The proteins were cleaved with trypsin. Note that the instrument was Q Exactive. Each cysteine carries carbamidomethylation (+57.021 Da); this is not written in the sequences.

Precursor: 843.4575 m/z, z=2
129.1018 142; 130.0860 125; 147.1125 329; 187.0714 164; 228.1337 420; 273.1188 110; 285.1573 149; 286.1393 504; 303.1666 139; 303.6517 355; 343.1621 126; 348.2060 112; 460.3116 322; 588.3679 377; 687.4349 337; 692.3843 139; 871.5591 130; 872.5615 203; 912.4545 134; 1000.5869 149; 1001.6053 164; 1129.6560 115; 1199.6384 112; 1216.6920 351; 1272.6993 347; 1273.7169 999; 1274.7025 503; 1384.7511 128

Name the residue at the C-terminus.
K, lysine.

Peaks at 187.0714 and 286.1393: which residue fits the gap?
The gap is 99.0679, which matches valine (V), residue mass 99.0684.

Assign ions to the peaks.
{"147.1125": "y1", "460.3116": "y4", "588.3679": "y5", "687.4349": "y6", "871.5591": "y8", "1000.5869": "y9", "1272.6993": "y12", "187.0714": "b2", "286.1393": "b3", "129.1018": "y1-18", "130.0860": "y1-17", "692.3843": "y13-17^2", "228.1337": "internal VQ", "273.1188": "internal QGS", "285.1573": "internal VQG", "343.1621": "internal DVQ"}

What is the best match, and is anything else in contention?
ADVQGSQEALVQSLLK
P(correct): 99%